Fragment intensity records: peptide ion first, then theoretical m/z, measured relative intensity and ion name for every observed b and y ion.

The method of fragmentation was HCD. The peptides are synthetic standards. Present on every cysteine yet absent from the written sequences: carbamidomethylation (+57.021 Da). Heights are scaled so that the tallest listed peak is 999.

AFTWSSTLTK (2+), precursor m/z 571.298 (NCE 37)
(147.1128, 210) = y1 / (219.1128, 509) = b2 / (248.1605, 360) = y2 / (320.1605, 120) = b3 / (361.2445, 160) = y3 / (462.2922, 120) = y4 /
(549.3243, 210) = y5 / (636.3563, 999) = y6 / (822.4356, 490) = y7 / (923.4833, 440) = y8

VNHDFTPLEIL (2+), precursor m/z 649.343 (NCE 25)
(132.1019, 50) = y1 / (245.1860, 380) = y2 / (374.2286, 40) = y3 / (406.1903, 40) = b7^2 / (462.7323, 90) = b8^2 / (466.2045, 20) = b4 /
(527.2536, 999) = b9^2 / (583.7957, 350) = b10^2 / (584.3654, 90) = y5 / (613.2729, 50) = b5 / (685.4131, 10) = y6 / (714.3206, 240) = b6 /
(924.4574, 120) = b8 / (1053.5000, 869) = b9 / (1166.5841, 60) = b10

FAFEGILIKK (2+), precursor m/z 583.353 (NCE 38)
(147.1128, 250) = y1 / (219.1128, 999) = b2 / (275.2078, 759) = y2 / (366.1812, 90) = b3 / (388.2918, 410) = y3 / (474.2999, 90) = y8^2 /
(495.2238, 10) = b4 / (501.3759, 360) = y4 / (509.8184, 40) = y9^2 / (552.2453, 30) = b5 / (614.4600, 80) = y5 / (665.3293, 30) = b6 /
(671.4814, 699) = y6 / (800.5240, 470) = y7 / (947.5924, 460) = y8 / (1018.6295, 210) = y9

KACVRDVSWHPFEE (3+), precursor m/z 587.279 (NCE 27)
(148.0604, 133) = y1 / (277.1030, 100) = y2 / (365.6869, 33) = b6^2 / (424.1714, 67) = y3 / (521.2242, 666) = y4 / (551.7767, 33) = b9^2 /
(620.3062, 999) = b10^2 / (668.8326, 67) = b11^2 / (742.3668, 233) = b12^2 / (780.8486, 166) = y12^2 / (806.8881, 100) = b13^2 / (816.3672, 400) = y13^2 /
(1102.5463, 67) = b9